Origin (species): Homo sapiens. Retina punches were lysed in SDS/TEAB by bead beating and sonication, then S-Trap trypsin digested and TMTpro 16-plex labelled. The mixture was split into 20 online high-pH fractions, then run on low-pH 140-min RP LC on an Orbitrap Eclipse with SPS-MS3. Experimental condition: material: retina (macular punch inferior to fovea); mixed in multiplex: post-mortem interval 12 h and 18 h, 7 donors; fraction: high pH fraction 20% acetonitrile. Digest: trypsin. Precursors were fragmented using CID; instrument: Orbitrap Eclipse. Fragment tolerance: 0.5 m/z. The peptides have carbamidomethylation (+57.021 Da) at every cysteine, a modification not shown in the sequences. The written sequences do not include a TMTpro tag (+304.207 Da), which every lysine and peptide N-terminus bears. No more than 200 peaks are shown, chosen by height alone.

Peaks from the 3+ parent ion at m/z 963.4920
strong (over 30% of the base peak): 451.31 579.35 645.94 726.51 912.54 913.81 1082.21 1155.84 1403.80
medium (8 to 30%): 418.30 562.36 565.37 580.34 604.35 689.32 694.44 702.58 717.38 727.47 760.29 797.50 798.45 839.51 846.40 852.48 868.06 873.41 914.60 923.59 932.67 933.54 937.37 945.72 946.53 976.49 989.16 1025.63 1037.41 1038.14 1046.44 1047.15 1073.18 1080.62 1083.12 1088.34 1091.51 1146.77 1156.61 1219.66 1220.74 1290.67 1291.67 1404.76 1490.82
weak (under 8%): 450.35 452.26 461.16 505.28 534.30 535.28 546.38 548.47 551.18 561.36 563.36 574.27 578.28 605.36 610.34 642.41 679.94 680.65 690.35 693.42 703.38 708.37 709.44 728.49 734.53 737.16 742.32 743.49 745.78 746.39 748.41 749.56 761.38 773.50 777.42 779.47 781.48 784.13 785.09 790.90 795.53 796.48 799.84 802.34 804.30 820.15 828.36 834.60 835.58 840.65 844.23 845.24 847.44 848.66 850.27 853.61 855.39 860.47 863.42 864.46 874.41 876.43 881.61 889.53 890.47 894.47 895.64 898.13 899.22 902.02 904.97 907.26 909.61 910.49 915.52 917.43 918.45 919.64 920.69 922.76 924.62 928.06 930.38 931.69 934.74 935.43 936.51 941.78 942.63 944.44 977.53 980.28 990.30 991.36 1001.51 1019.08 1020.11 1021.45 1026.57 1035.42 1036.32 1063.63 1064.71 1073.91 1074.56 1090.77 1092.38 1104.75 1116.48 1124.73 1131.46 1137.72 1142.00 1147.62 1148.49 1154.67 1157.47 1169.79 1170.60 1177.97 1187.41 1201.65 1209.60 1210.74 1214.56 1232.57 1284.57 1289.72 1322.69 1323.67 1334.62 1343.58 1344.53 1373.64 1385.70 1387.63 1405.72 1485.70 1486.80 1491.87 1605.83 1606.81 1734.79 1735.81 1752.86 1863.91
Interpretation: LSDQDLDQALSDEELN(deam)AFQK
Probability: 98%
Elemental formula: C112[13C]14H200N26[15N]4O46 | Monoisotopic mass: 2887.4584 Da | Error: -1.5 ppm | Bonds covered: 18 of 19 | Protein match: Mitochondrial Rho GTPase 2 (RHOT2, Q8IXI1) | Residues: 195-214 | Stretches of unproven order: D3-Q4
Fragment matches: 418.30 = b1, 451.31 = y1, 452.26 = y1 isotope, 505.28 = b2, 562.36 = y2-NH3, 563.36 = y2-NH3 isotope, 579.35 = y2, 580.34 = y2 isotope, 645.94 = b9++, 702.58 = b10++, 726.51 = y3, 727.47 = y3 isotope, 748.41 = b4, 797.50 = y4, 798.45 = y4 isotope, 846.40 = b5-NH3, 847.44 = b5-NH3 isotope, 863.42 = b5, 864.46 = b5 isotope, 868.06 = b13++, 912.54 = y5, 923.59 = b14-H2O++, 932.67 = b14++, 976.49 = b6, 977.53 = b6 isotope, 989.16 = b15++, 1025.63 = y6, 1026.57 = y6 isotope, 1037.41 = b16-H2O++, 1046.44 = b16++, 1073.18 = b17-H2O++, 1082.21 = b17++, 1091.51 = b7, 1092.38 = b7 isotope, 1146.77 = b18-H2O++, 1154.67 = y7, 1155.84 = b18++, 1201.65 = b8-H2O, 1219.66 = b8, 1220.74 = b8 isotope, 1290.67 = b9, 1291.67 = b9 isotope, 1403.80 = b10, 1404.76 = b10 isotope, 1485.70 = y10, 1486.80 = y10 isotope, 1490.82 = b11, 1491.87 = b11 isotope, 1605.83 = b12, 1606.81 = b12 isotope, 1734.79 = b13, 1735.81 = b13 isotope, 1863.91 = b14